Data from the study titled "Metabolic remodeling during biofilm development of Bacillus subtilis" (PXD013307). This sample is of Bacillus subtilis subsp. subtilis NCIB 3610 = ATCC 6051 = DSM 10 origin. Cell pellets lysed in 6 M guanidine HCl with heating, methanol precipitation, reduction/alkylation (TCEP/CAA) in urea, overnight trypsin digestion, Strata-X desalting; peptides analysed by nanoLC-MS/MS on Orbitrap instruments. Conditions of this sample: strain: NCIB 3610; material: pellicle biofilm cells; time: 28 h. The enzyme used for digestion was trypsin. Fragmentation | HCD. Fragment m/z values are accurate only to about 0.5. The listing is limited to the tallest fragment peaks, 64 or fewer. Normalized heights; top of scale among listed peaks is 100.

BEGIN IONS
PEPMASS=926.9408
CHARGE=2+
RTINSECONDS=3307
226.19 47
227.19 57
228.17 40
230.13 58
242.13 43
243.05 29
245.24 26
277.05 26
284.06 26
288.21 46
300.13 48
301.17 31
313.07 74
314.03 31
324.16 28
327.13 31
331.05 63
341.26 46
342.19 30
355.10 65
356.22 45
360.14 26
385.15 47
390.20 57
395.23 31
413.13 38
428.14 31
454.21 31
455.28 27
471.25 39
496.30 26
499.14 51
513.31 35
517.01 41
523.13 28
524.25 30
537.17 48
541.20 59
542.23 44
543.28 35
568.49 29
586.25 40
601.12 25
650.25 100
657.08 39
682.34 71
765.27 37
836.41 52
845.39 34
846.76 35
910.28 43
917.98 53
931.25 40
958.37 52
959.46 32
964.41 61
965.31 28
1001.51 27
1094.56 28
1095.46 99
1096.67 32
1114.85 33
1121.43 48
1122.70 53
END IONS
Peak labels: 230.13 is b(2), 313.07 is b(3)-H2O, 331.05 is b(3), 390.20 is y(3), 499.14 is b(4)-H2O, 517.01 is b(4), 537.17 is y(4), 650.25 is y(5), 765.27 is y(6), 836.41 is y(7), 917.98 is precursor-H2O(2+), 964.41 is y(8), 965.31 is y(8) 13C, 1095.46 is y(9)
Putative peptide: NDTWLQMQADIFNTR 99%
PTMs: none
Formula: C80H121N23O26S
Calculated monoisotopic mass: 1851.8574 Da
Bond coverage: 10 of 14
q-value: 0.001
From protein: Xylulose kinase (xylB, P39211)
Protein's organism: Bacillus subtilis
Precursor neutral mass: 1851.867 Da